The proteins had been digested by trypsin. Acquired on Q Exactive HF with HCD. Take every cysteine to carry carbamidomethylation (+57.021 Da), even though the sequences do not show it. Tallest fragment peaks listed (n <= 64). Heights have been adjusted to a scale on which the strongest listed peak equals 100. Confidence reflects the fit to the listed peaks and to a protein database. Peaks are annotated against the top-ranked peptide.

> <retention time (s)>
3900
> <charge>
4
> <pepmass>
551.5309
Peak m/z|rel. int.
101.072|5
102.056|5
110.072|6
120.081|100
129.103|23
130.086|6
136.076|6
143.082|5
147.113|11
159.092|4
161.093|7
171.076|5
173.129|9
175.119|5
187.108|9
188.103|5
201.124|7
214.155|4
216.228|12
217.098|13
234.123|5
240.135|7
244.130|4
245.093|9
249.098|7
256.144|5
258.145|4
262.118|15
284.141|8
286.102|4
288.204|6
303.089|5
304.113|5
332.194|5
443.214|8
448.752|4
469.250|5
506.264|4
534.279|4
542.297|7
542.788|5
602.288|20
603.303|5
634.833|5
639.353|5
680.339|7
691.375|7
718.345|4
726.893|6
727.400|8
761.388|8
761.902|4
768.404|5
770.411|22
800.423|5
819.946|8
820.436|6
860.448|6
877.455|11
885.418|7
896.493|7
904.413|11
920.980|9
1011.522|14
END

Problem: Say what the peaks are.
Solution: 147.113 is y1, 332.194 is y3, 469.250 is y4, 639.353 is y6, 768.404 is y7, 896.493 is y8, 448.752 is y8²⁺, 1011.522 is y9, 506.264 is y9²⁺, 634.833 is y11²⁺, 691.375 is y12²⁺, 726.893 is y13²⁺, 770.411 is y14²⁺, 819.946 is y15²⁺, 877.455 is y16²⁺, 920.980 is y17²⁺, 262.118 is b2, 129.103 is y1-H2O, 130.086 is y1-NH3, 201.124 is y2-NH3, 761.902 is y14-NH3²⁺, 245.093 is b2-NH3, 234.123 is a2, 187.108 is internal VS, 240.135 is internal EK-H2O, 244.130 is internal KN(+0.98), 258.145 is internal EK, 286.102 is internal TSD-H2O, 304.113 is internal TSD, 102.056 is immonium E, 110.072 is immonium H, 120.081 is immonium F, 727.400 is y13²⁺ M+1

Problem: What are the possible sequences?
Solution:
1. FNTSDVSAIEKN(+0.98)KEGLHNAK (confidence 99%)